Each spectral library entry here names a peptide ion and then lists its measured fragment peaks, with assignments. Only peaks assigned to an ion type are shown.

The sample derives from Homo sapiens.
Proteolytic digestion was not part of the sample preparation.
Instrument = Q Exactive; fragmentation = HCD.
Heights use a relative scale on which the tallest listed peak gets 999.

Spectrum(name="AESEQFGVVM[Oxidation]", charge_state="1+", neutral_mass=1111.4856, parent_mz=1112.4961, mz_array=[166.053, 201.088, 265.121, 304.164, 345.141, 403.236, 421.212, 432.227, 492.212, 545.223, 568.281, 674.275, 692.287, 696.346, 731.302, 749.308, 830.366, 831.354, 848.377, 929.441, 947.450], intensity_array=[439, 184, 673, 173, 329, 221, 306, 127, 134, 270, 671, 164, 421, 158, 149, 405, 476, 182, 999, 227, 387], annotation=["y1", "b2", "y2", "FGV internal", "SEQ internal", "FGVV internal", "y4", "QFGV internal", "SEQF internal", "b5", "y5", "b6-H2O", "b6", "y6", "b7-H2O", "b7", "b8-H2O", "b8-NH3", "b8", "b9-H2O", "b9"])
Confidence: almost certain